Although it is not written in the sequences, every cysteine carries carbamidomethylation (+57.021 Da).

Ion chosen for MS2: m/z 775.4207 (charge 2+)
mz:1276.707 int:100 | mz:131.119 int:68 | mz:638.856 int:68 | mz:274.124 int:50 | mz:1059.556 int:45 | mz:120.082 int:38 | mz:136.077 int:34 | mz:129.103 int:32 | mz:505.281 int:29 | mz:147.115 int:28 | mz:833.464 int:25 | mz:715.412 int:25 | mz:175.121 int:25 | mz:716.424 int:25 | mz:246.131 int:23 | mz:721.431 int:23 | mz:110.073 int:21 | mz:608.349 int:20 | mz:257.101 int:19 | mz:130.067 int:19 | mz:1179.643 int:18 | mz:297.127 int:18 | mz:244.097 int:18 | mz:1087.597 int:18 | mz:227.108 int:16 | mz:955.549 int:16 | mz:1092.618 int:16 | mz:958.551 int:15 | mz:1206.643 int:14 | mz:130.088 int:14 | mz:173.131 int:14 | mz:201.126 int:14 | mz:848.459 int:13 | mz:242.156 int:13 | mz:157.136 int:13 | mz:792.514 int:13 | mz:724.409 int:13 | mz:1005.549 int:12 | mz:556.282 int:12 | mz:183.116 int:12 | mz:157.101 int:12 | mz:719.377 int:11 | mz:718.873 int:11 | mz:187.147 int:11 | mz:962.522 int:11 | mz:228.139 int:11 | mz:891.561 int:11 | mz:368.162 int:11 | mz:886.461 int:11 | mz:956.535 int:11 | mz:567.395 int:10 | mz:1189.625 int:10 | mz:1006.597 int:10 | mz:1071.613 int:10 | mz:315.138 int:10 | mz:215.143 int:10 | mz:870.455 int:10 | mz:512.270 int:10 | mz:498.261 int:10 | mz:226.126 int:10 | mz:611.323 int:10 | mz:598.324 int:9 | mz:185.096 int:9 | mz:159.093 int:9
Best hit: LCPSGSNIISNLFK
Reliability: secure, 99%
Molecular formula: C68H112N18O21S
Intensity explained: 37%
Organism: Homo sapiens
Observed mass: 1548.827 Da
Cleavage: one end was not made by the enzyme
Ion assignments:
1276.71 → y_12
638.86 → y_12^2+
274.12 → b_2
120.08 → imm. F
129.10 → y_1-H2O
147.12 → y_1
246.13 → a_2
721.43 → y_6
608.35 → y_5
1179.64 → y_11
1092.62 → y_10
130.09 → y_1-NH3
556.28 → int PSGSNI
719.38 → y_13^2+ isotope
718.87 → y_13^2+

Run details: Organism: Homo sapiens. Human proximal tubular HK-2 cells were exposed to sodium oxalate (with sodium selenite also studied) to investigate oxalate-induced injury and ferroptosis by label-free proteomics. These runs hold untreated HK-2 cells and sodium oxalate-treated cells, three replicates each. Sample details: strain: HK-2; material: cells. Protease used: trypsin. The peptide ions were fragmented by HCD; the mass spectrometer was Q Exactive.